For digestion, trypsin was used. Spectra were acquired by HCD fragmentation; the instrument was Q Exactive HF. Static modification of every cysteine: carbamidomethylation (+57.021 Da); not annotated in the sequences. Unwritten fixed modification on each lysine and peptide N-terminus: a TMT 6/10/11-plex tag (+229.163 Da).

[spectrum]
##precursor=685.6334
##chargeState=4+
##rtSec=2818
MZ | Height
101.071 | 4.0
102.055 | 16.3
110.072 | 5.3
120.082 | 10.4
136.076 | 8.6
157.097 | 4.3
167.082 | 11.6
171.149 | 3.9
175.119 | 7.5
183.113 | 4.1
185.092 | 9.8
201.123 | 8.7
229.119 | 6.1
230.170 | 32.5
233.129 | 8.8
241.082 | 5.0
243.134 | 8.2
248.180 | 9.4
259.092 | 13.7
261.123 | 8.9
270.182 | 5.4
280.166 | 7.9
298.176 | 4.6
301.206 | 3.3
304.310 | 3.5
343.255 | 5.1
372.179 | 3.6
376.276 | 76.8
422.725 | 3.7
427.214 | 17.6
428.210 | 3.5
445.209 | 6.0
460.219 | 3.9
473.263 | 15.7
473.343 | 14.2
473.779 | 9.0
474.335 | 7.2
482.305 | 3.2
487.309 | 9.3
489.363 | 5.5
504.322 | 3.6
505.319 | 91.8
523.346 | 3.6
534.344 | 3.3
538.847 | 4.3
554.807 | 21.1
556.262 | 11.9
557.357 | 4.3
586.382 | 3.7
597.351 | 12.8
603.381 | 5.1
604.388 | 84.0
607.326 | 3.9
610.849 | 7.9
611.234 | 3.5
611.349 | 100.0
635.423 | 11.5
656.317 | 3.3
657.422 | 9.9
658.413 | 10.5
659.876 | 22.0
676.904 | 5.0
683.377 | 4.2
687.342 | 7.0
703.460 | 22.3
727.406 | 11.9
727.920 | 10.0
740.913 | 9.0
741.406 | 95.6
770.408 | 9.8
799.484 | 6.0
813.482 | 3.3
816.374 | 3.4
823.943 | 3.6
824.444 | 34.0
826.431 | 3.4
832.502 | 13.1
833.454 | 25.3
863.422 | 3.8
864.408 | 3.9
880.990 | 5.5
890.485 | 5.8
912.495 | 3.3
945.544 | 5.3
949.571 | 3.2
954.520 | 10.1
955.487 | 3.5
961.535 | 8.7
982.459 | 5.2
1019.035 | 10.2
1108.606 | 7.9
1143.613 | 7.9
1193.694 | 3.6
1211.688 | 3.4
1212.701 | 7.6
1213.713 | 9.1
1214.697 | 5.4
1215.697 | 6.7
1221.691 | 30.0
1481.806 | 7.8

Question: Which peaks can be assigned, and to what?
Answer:
y(1) +K: 376.28
y(2) +E: 505.32
y(3) +V: 604.39
y(4) +V: 703.46
y(5) +E: 832.50
y(6) +E: 961.54
b(4): 945.54
b(5) +Y: 1108.61
b(5)^2+: 554.81
b(6) +I: 1221.69
b(6)^2+: 611.35
b(7)^2+ +P: 659.88
b(8) +Y: 1481.81
b(8)^2+: 741.41
b(10)^2+ +PS: 833.45
b(12)^2+ +IE: 954.52
b(13)^2+ +E: 1019.04
y(2)-H2O: 487.31
y(3)-H2O: 586.38
b(3)-NH3: 813.48
b(10)-H2O^2+: 824.44
b(11)-H2O^2+: 880.99
a(6): 1193.69
PS-CO internal: 157.10
PS-H2O internal: 167.08
SI-H2O internal: 183.11
PS internal: 185.09
SI internal: 201.12
EV internal: 229.12
PY-CO internal: 233.13
EE-H2O internal: 241.08
IE internal: 243.13
EE internal: 259.09
PY internal: 261.12
PSI-H2O internal: 280.17
PSI internal: 298.18
IEE internal: 372.18
PYPS internal: 445.21
PSIEE internal: 556.26
immonium E: 102.06
immonium Y: 136.08
cleaved tag: 230.17

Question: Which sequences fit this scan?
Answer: NKEDYIPYPSIEEVVEK (almost certain, 99%)

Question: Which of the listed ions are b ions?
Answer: b4, b5, b6, b7, b8, b10, b12 and b13.

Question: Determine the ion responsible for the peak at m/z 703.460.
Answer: The peak at m/z 703.460 comes from y(4), that is, the last 4 residues (VVEK), charge 1+.